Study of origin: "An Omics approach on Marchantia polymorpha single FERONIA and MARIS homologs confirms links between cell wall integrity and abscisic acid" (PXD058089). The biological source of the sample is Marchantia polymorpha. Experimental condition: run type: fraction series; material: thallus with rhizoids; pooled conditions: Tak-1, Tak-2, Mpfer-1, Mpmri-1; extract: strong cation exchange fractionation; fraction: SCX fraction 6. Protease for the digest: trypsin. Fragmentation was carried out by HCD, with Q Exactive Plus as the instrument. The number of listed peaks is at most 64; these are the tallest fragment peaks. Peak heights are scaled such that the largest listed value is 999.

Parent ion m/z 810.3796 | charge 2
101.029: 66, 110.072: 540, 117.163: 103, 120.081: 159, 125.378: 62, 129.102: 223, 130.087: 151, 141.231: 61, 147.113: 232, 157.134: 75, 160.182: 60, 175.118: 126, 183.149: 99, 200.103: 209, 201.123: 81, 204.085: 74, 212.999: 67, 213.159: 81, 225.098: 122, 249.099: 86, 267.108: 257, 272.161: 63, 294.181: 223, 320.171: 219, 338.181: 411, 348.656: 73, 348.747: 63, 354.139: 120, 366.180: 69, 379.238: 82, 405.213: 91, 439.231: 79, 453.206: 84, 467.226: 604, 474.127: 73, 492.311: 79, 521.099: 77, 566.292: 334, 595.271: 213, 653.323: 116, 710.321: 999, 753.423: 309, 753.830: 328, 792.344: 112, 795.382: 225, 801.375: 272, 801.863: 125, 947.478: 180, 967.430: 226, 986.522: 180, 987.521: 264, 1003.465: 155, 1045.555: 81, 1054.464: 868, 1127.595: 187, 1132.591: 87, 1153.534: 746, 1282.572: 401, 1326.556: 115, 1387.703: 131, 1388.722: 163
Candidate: LSHEVSGDSLGDEFK, probability 99%
Mods: none; Error: -1.7 ppm; Intensity explained: 70%; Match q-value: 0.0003; Precursor neutral mass: 1618.745 Da; Residues the ladder does not order: G7-D8, S9-L10, G11-E13
Identified fragments: 147.113 y1; 294.181 y2; 595.271 y5; 795.382 y7; 967.430 y9; 1054.464 y10; 1153.534 y11; 1282.572 y12; 710.321 y13(2+); 753.830 y14(2+); 201.123 b2; 338.181 b3; 467.226 b4; 566.292 b5; 653.323 b6; 129.102 y1-H2O; 130.087 y1-NH3; 405.213 y3-H2O; 320.171 b3-H2O; 439.231 a4; 801.375 precursor-H2O(2+); 801.863 precursor-NH3(2+); 225.098 internal SH; 249.099 internal HE-H2O; 267.108 internal HE; 354.139 internal SHE; 453.206 internal SHEV; 110.072 imm H; 120.081 imm F